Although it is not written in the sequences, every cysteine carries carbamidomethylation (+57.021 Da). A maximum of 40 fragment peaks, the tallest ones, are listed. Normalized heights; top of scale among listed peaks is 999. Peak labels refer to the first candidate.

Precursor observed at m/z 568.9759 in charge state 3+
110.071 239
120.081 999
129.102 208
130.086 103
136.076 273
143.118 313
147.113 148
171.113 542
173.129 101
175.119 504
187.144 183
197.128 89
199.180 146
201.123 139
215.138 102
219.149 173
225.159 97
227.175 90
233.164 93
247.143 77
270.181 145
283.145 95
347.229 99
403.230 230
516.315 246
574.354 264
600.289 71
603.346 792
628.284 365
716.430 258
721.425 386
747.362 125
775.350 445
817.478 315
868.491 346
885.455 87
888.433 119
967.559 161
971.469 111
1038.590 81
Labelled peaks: 110.071 [imm H], 120.081 [imm F], 136.076 [imm Y], 173.129 [int. LS-CO], 175.119 [y1], 187.144 [int. LT-CO], 197.128 [int. LT-H2O], 199.180 [int. IL-CO], 201.123 [int. LS], 215.138 [int. LT], 227.175 [int. IL], 403.230 [y3], 516.315 [y4], 600.289 [a7], 603.346 [y5], 628.284 [b7], 716.430 [y6], 747.362 [a8], 775.350 [b8], 817.478 [y7], 888.433 [b9], 971.469 [b10-H2O]
Candidates:
1. AAHGYGAFLTLSILDR: 99%
Modifications: none; Chemical formula: C78H121N21O22; Bonds covered: 8 of 15; Protein match: Proteasome subunit beta type-2 (PSMB2, P49721); Residues: 130-145; Species: Homo sapiens; Order not shown by the fragments: A1-A7, L14-D15

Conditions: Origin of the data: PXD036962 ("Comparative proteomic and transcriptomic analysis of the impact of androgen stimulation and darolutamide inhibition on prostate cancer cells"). The biological source of the sample is Homo sapiens. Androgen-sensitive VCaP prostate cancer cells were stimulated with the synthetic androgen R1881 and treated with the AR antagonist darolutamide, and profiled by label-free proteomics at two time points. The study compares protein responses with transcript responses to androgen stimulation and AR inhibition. Conditions of this sample: strain: VCaP; material: prostate cancer cell line. Protease for the digest: trypsin. The instrument in this experiment was Q Exactive Plus; ions were fragmented by HCD.